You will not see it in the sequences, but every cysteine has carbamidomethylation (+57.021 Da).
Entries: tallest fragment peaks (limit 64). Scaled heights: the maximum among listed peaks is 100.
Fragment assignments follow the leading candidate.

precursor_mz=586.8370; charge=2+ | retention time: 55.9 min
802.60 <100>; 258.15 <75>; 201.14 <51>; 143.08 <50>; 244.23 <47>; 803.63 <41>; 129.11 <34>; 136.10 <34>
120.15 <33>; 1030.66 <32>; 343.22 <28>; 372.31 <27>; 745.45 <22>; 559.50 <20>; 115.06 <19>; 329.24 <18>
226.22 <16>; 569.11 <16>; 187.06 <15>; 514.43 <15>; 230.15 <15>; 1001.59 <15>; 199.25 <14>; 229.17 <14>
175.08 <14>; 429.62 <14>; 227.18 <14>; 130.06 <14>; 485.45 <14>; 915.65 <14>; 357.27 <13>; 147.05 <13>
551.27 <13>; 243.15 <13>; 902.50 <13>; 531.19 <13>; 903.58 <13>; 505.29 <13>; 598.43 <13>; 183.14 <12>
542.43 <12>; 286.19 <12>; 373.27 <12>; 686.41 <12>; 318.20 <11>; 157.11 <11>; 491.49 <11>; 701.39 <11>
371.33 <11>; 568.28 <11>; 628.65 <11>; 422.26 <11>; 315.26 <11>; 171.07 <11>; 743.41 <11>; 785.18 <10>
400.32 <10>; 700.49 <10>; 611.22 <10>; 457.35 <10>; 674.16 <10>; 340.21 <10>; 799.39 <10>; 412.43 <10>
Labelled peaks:
- 147.05: y1
- 244.23: y2
- 315.26: y3
- 372.31: y4
- 485.45: y5
- 598.43: y6
- 745.45: y7
- 802.60: y8
- 915.65: y9
- 1030.66: y10
- 143.08: b2
- 258.15: b3
- 371.33: b4
- 129.11: y1-H2O
- 226.22: y2-H2O
- 115.06: a2
- 230.15: a3
- 343.22: a4
- 400.32: a5
- 120.15: imm F
- 803.63: y8 isotope
Likeliest peptide: AADIGFLIGAPK
Posterior probability: 99%
Other candidates: none in contention
PTMs: none
Monoisotopic mass: 1171.6601 Da
Precursor error: -0.6 ppm
Matched intensity: 51%
Bond coverage: 10 of 11
Species: Exaiptasia diaphana
Observed mass: 1171.659 Da
Order taken from the database: none

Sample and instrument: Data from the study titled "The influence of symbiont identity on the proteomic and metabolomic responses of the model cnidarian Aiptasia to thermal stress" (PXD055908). Organism of origin: Exaiptasia diaphana. Digestion enzyme: trypsin. Instrument = Orbitrap Fusion Lumos; fragmentation = HCD. Fragment masses are of low resolution, good to about 0.5 m/z.